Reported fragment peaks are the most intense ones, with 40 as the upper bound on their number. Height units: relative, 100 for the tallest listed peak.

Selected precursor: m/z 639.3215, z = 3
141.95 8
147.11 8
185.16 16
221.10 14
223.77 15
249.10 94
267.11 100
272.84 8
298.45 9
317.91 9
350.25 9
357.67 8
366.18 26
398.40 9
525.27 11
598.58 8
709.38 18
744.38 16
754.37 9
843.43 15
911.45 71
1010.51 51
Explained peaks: {"y1+": 147.11, "y6+": 744.38, "b9+": 843.43, "b8-H2O+": 754.37, "a2+": 185.16}
Sequences that fit:
1. IVGRGDSSANSQSVYTFK [about even, 60%]
Precursor neutral mass: 1914.943 Da

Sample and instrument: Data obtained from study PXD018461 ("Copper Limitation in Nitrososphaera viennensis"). Sample source (organism): Nitrososphaera viennensis EN76. Biomass filtered, bead-beating lysis, TRIzol protein extraction, methanol/acetone wash, in-solution Lys-C/trypsin digestion, desalting; 0.5 µg peptides on EASY-Spray C18, label-free DDA HCD on Q Exactive Plus. Recorded for this sample: strain: EN76; material: cells; treatment: copper limitation (TETA chelator); time: 13 days; extract: TRIzol protein extract. The protein sample was treated with trypsin for digestion. The peptides were measured on Q Exactive Plus. Fragments with a clear isotope pattern were recalculated as singly charged ions.